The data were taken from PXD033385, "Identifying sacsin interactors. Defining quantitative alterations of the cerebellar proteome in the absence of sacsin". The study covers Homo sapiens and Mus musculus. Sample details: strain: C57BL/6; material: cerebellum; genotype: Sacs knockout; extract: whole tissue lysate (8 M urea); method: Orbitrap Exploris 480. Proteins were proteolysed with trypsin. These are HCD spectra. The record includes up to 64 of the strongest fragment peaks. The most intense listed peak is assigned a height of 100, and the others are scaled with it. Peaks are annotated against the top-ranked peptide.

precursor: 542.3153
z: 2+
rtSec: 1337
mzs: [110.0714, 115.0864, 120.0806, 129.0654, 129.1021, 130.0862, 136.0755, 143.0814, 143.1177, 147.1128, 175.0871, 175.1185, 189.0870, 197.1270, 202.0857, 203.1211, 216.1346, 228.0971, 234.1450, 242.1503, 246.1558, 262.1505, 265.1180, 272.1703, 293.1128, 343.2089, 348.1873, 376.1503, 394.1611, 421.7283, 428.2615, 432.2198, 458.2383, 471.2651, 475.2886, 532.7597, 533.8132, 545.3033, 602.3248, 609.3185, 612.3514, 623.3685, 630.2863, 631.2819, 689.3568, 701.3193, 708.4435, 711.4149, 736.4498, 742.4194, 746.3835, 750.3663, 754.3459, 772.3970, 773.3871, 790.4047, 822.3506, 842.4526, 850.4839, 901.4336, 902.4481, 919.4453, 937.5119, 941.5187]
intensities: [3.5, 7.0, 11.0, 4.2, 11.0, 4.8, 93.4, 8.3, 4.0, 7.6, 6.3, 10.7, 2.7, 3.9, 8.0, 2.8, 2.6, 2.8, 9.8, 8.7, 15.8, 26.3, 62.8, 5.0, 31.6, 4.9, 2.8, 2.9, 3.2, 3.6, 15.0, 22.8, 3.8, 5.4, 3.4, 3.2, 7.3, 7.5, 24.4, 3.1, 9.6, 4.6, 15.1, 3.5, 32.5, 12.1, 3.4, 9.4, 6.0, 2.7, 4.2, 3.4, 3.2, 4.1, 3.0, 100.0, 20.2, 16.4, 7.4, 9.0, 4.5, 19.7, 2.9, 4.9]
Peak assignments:
| m/z | ion |
|---|---|
| 129.1021 | y1-H2O |
| 130.0862 | y1-NH3 |
| 147.1128 | y1 |
| 216.1346 | y2-H2O |
| 234.1450 | y2 |
| 348.1873 | y3 |
| 533.8132 | prec-NH3²⁺ |
| 623.3685 | b5 |
| 736.4498 | b6 |
| 850.4839 | b7 |
| 937.5119 | b8 |
Call: QRLPQLNSK (confidence 90%)
Mods: none | Molecular formula: C46H82N16O14 | Cleavages seen: 4 of 8 | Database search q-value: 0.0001
Another precursor seems to contribute: YETSGIGEAR (2+, m/z 541.76): y1 175.1185, y2 246.1558, b2 293.1128, b3 394.1611, y4 432.2198, y5 545.3033, y6 602.3248, y7 689.3568, y8 790.4047, y9 919.4453